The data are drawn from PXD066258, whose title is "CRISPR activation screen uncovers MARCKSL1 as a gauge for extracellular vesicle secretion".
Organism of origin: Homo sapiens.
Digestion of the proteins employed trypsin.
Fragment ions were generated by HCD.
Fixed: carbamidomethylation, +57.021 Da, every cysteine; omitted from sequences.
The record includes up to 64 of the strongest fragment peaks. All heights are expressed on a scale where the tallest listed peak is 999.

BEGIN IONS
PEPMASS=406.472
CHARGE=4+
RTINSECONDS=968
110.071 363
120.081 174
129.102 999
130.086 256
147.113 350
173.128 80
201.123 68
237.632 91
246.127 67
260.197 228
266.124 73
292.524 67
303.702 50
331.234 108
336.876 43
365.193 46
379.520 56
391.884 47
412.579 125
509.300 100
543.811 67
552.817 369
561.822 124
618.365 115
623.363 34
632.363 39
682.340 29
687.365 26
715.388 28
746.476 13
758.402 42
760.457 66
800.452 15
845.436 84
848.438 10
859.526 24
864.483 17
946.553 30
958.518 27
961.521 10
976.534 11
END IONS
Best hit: HQVHEKEEFKALK
How sure: 0.99
Chemical formula: C73H115N21O21 | Explained intensity: 59% | Cleavages seen: 7 of 12 | Source protein: Neurofibromin (NF1, P21359) | Protein's organism: Homo sapiens | Precursor neutral mass: 1621.859 Da | Order not fixed by the main ion series: H1-Q2, H4-K6, F9-K10
What each peak is:
m/z 110.071: imm(H)
m/z 120.081: imm(F)
m/z 129.102: y1-H2O
m/z 130.086: y1-NH3
m/z 147.113: y1
m/z 260.197: y2
m/z 266.124: b2
m/z 303.702: y5 2+
m/z 331.234: y3
m/z 365.193: b3
m/z 682.340: b11 2+
m/z 864.483: y7